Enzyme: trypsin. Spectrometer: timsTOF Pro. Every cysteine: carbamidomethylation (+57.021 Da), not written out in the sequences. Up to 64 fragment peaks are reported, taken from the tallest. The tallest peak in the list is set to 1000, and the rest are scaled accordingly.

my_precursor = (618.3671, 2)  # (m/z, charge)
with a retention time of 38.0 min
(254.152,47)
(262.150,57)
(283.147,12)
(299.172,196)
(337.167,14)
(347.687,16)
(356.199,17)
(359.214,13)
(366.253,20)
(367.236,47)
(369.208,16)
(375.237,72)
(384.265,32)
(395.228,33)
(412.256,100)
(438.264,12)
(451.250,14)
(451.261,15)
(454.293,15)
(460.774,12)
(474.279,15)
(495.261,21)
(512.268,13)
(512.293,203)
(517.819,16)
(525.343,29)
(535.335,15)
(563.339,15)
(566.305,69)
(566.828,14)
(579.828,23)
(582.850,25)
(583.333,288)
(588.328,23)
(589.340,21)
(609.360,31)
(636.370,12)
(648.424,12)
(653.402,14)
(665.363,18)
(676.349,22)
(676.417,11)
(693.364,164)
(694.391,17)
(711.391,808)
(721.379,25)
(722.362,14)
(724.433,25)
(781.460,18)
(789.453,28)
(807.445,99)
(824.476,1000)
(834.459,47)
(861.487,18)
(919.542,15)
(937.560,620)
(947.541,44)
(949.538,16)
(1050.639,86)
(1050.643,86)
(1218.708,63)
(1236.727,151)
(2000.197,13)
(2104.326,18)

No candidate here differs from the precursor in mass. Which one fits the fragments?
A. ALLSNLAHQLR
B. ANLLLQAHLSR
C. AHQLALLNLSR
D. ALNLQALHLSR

Selected: B, ANLLLQAHLSR. b and y ions matched to peaks: 1 for A, 16 for B, 5 for C and 10 for D.

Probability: 99%
Peak identities:
262.150 → y2
299.172 → b3
347.687 → y6-17^2
356.199 → y6^2
375.237 → y3
384.265 → a4
395.228 → b4-17
412.256 → b4
460.774 → y8-17^2
495.261 → y4-17
512.293 → y4
525.343 → b5
566.305 → y5-17
582.850 → y10^2
583.333 → y5
609.360 → prec-18^2
636.370 → b6-17
653.402 → b6
711.391 → y6
724.433 → b7
807.445 → y7-17
824.476 → y7
861.487 → b8
919.542 → y8-18
937.560 → y8
1050.643 → y9